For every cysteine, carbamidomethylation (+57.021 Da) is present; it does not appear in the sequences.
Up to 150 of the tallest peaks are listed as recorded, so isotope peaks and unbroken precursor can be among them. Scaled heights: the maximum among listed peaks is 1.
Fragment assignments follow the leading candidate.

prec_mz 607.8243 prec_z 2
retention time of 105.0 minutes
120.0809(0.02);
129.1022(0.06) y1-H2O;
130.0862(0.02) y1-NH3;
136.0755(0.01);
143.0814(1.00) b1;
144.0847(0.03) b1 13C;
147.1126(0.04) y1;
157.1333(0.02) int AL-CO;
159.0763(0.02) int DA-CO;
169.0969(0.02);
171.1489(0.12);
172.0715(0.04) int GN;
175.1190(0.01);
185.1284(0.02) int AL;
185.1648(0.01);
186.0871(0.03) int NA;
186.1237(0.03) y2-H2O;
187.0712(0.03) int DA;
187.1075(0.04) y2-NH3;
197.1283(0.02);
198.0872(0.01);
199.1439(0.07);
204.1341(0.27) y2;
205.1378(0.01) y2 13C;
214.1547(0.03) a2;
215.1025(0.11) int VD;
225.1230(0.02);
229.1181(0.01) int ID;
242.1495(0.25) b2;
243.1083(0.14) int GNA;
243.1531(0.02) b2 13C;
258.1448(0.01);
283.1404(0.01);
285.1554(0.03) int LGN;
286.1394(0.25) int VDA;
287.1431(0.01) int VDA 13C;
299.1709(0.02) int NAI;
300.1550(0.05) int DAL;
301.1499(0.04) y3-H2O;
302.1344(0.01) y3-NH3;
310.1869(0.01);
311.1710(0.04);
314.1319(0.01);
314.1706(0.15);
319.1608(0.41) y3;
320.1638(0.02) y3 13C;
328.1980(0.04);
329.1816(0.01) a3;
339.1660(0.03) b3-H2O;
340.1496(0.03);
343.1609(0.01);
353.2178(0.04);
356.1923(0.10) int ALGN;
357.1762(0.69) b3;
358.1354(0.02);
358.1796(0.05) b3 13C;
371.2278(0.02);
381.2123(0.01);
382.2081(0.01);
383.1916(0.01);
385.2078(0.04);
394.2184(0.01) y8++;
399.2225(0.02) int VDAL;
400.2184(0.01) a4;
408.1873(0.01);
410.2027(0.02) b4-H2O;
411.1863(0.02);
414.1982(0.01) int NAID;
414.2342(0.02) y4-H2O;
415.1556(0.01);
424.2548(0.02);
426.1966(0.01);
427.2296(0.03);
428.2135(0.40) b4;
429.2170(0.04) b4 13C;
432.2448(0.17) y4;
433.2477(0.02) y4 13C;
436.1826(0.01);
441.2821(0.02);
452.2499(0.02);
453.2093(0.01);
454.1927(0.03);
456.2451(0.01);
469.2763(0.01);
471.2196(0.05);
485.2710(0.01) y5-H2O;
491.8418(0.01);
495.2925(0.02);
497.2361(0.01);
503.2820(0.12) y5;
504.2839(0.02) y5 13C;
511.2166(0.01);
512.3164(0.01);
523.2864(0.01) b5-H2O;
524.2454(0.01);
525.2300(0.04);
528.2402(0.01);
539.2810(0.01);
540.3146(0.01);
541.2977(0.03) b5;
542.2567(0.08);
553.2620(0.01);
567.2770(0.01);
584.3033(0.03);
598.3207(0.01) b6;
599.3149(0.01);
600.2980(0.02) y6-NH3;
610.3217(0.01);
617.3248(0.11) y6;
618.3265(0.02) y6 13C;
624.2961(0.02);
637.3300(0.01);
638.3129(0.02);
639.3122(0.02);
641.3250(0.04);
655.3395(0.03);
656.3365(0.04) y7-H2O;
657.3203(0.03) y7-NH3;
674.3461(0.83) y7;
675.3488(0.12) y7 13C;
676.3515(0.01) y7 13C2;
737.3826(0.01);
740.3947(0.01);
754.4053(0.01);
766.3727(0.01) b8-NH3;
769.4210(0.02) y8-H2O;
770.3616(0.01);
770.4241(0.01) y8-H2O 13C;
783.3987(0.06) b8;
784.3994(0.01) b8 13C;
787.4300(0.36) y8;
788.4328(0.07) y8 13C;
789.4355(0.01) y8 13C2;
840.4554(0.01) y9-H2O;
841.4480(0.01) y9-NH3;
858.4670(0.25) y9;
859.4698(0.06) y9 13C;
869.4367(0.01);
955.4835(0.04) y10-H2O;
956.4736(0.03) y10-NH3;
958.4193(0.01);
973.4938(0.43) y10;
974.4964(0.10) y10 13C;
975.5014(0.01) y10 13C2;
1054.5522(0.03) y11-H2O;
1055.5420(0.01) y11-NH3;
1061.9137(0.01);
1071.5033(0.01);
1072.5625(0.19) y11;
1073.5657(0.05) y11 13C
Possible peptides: {"(carb)-VVDALGNAIDGK": 0.50}
Neutral mass: 1213.634 Da

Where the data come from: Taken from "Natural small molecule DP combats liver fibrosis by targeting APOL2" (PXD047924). Organism of origin: Homo sapiens. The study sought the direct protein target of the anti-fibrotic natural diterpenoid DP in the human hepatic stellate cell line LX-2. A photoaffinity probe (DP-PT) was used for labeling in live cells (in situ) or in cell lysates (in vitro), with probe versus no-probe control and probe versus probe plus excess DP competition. The sample: strain: LX-2; material: hepatic stellate cells (live-cell labeling); comparison: 20 µM DP-PT probe versus 20 µM DP-PT probe plus 100 µM DP. Proteins were subjected to digestion with trypsin. Instrument: Q Exactive (fragmentation by HCD).